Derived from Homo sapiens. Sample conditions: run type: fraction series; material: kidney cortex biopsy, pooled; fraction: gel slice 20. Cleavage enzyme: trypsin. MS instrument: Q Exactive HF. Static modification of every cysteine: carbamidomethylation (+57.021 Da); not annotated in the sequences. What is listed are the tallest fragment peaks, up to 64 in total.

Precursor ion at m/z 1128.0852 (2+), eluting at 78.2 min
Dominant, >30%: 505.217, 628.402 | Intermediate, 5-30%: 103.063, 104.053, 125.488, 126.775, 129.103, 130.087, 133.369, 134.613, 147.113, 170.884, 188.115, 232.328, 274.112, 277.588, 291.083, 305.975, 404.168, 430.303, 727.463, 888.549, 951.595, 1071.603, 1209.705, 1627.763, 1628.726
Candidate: [+27.9949]-MMITSQDVLHSWAVPTLGLK
How sure: 40%
Observed mass: 2254.156 Da
Fragment ions:
* 104.053 = immonium M
* 129.103 = y1-H2O
* 130.087 = y1-NH3
* 147.113 = y1
* 291.083 = b2
* 404.168 = b3
* 430.303 = y4
* 505.217 = b4
* 628.402 = y6
* 1627.763 = b14